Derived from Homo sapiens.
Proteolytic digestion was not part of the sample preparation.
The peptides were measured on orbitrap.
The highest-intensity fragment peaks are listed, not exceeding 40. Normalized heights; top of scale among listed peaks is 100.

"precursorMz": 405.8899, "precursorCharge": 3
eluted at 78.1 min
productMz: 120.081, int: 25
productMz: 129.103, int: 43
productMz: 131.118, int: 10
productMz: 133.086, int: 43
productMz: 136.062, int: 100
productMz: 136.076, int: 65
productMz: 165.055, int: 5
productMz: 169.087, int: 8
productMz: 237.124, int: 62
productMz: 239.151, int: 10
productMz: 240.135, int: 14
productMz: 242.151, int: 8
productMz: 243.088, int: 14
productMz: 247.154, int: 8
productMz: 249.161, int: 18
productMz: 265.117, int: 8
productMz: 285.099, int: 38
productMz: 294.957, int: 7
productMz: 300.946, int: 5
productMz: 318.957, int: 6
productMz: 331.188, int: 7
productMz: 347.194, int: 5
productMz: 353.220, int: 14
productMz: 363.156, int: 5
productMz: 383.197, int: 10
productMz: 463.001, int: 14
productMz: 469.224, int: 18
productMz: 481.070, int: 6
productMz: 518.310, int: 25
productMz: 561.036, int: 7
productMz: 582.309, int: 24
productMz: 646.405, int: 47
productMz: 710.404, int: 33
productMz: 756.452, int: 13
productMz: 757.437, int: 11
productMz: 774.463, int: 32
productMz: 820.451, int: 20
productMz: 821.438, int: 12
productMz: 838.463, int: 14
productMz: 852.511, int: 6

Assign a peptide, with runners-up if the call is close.
- TYIQKIFRM(ox) (firm, 99%)

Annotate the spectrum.
Imm-Y 136.076, a2 237.124, y5-CH4SO 646.405, y5 710.404, y6-CH4SO 774.463, Imm-F 120.081, y4-CH4SO 518.310, y4 582.309, y3 469.224, y6 838.463, y6-NH3 821.438, b2 265.117, y5-NH3^2 347.194

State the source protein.
Peroxisomal acyl-coenzyme A oxidase 3 (ACOX3, O15254), residues 142 to 150.

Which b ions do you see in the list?
b2.